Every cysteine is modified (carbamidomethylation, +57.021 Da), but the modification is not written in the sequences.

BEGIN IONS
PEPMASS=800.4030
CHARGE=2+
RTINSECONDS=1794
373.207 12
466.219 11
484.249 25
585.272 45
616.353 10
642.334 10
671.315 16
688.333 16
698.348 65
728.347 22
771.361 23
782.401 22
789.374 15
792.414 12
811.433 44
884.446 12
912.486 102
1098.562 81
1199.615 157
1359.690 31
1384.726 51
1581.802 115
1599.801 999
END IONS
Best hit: ESAITWTILGHSER [0.90]
Modifications: none | Theoretical neutral mass: 1598.8053 Da | Precursor mass error: -8.6 ppm | Matched intensity: 83% | Backbone bonds with an ion: 6 of 13 | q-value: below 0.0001 | Protein match: Triosephosphate isomerase (PDIGIT_LOCUS14128, A0A9W4XWJ0) | Location: 84-97 | Species: Periconia digitata | Observed mass: 1598.791 Da
Peak assignments: 585.272 (y5); 698.348 (y6 +L); 811.433 (y7 +I); 912.486 (y8 +T); 1098.562 (y9 +W); 1199.615 (y10 +T); 688.333 (b6); 789.374 (b7 +T); 771.361 (b7-H2O); 884.446 (b8-H2O); 1599.801 (precursor); 373.207 (int(SAIT))

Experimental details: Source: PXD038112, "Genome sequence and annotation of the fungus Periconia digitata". Material from Periconia digitata was analysed. The digesting enzyme was trypsin. The instrument in this experiment was timsTOF Pro.